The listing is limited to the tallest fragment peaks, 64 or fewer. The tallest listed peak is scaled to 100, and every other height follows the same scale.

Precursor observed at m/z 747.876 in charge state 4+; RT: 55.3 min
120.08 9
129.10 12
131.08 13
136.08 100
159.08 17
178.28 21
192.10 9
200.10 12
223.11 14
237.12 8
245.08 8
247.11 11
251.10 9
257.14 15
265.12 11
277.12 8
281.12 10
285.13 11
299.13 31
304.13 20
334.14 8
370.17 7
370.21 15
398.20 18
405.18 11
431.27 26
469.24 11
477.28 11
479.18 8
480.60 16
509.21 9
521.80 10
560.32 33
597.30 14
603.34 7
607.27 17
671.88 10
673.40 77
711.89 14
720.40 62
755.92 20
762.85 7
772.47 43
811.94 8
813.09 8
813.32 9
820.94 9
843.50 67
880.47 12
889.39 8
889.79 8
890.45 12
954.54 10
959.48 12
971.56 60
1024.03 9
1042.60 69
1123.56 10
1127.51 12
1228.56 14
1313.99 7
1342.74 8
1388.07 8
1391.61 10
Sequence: ASYTMEFLKYDEAPSNVAQAVIEARGK
Probability correct: 0.99
Other contenders: none close
Mods: none | Theoretical neutral mass: 2987.4699 Da | Share of listed intensity explained: 80% | Bond coverage: 13 of 26 | Order taken from the database: A1-S2, T4-K9, Y10-E12, S15-V17, A24-K27
Peak assignments: 431.27 is y(4); 560.32 is y(5); 673.40 is y(6); 772.47 is y(7); 843.50 is y(8); 971.56 is y(9); 1042.60 is y(10); 521.80 is y(10)^2+; 1342.74 is y(13); 671.88 is y(13)^2+; 720.40 is y(14)^2+; 480.60 is y(14)^3+; 755.92 is y(15)^2+; 959.48 is y(18)^2+; 889.79 is y(24)^3+; 159.08 is b(2); 129.10 is y(1)-H2O; 954.54 is y(9)-NH3; 477.28 is y(9)-H2O^2+; 711.89 is y(14)-NH3^2+; 304.13 is b(3)-H2O; 405.18 is b(4)-H2O; 131.08 is a(2); 200.10 is internal AQ; 223.11 is internal SY-CO; 237.12 is internal YT-CO; 245.08 is internal DE; 247.11 is internal YT-H2O; 251.10 is internal SY; 265.12 is internal YT; 277.12 is internal EF; 281.12 is internal PSN-H2O; 299.13 is internal PSN; 370.17 is internal APSN; 370.21 is internal VAQA; 398.20 is internal PSNV; 469.24 is internal PSNVA; 479.18 is internal YDEA; 509.21 is internal TMEF; 597.30 is internal PSNVAQ; 120.08 is imm(F); 136.08 is imm(Y)

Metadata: Source species: Escherichia coli. Sample details: material: Fanconi anaemia monoubiquitin ligase complex; extract: SCX fractionation; fraction: SCX 17. The peptides result from digestion with trypsin. Acquired on Q Exactive.